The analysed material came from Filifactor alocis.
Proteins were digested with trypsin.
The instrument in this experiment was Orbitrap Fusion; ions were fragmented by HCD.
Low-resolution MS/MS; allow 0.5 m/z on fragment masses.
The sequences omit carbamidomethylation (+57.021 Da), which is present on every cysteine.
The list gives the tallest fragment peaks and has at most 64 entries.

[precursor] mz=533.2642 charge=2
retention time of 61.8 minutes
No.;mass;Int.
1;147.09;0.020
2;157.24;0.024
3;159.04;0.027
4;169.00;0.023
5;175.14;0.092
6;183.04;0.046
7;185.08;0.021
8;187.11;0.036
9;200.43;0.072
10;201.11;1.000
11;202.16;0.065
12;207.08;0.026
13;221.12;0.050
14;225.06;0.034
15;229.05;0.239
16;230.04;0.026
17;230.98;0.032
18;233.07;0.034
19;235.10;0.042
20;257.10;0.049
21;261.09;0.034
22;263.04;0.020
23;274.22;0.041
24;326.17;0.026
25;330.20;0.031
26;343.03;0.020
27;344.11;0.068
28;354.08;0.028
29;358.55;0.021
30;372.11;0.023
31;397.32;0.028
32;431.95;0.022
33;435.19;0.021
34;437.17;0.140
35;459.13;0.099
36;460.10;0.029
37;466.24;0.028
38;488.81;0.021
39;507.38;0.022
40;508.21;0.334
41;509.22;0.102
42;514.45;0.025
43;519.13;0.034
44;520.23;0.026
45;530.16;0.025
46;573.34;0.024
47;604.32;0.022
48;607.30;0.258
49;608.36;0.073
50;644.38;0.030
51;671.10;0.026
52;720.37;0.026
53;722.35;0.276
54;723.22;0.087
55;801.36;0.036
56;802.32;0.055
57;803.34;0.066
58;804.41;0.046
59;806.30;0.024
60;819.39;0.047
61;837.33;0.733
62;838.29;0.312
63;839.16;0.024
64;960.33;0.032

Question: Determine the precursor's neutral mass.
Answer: With 1.00728 as the proton mass, (m/z − 1.00728) × 2 = 1064.514 Da.

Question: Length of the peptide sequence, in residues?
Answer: Residue count: 9.

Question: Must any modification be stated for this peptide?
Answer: No reportable modification.

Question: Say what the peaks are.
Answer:
175.14  y1
274.22  y2
437.17  y3
508.21  y4
607.30  y5
722.35  y6
837.33  y7
229.05  b2
344.11  b3
459.13  b4
257.10  y2-NH3
819.39  y7-H2O
326.17  b3-H2O
201.11  a2
530.16  a5
460.10  b4 M+1
509.22  y4 M+1
608.36  y5 M+1
723.22  y6 M+1
838.29  y7 M+1

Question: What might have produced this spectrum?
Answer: DLDDVAYVR, probability 0.99

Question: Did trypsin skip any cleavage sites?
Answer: It has none.

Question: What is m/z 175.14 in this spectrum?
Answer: You are looking at y1 at m/z 175.14, which corresponds to the last residue (R), charge 1+.

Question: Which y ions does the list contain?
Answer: y1, y2, y3, y4, y5, y6 and y7.